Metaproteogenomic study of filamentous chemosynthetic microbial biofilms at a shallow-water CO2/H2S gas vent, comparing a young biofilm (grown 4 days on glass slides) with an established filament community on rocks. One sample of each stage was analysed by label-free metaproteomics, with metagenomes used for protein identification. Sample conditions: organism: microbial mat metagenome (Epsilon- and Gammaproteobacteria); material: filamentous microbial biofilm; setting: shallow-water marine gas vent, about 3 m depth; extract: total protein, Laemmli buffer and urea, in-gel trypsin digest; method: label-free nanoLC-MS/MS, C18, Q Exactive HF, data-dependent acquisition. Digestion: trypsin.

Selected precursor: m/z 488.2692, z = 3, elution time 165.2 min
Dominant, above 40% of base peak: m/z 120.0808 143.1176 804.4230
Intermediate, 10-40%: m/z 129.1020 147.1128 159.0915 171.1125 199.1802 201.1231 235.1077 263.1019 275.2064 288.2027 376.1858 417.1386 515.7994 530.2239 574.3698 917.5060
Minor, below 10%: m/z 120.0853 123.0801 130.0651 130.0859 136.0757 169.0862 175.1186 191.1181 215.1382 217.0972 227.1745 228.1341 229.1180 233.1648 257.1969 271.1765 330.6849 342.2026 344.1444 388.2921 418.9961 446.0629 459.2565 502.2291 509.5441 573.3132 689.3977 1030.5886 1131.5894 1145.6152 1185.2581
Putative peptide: GLFDLIDDWLKK
Reliability: confident
Could also be: nothing close
Modified residues: none | Molecular formula: C70H107N15O19 | Calculated monoisotopic mass: 1461.7868 Da | Observed mass: 1461.786 Da
What each peak is: immonium F (120.0808) | y1-H2O (129.1020) | y1-NH3 (130.0859) | a2 (143.1176) | y1 (147.1128) | immonium W (159.0915) | b2 (171.1125) | LI-CO internal (199.1802) | DL-CO internal (201.1231) | LI internal (227.1745) | DL internal (229.1180) | FD-CO internal (235.1077) | y2-H2O (257.1969) | FD internal (263.1019) | y2 (275.2064) | DLI internal (342.2026) | IDD internal (344.1444) | LFD internal (376.1858) | y3 (388.2921) | DDW internal (417.1386) | y7²⁺ (459.2565) | y8²⁺ (515.7994) | IDDW internal (530.2239) | y9²⁺ (573.3132) | y4 (574.3698) | y5 (689.3977) | y6 (804.4230) | y7 (917.5060) | y8 (1030.5886) | y9 (1145.6152)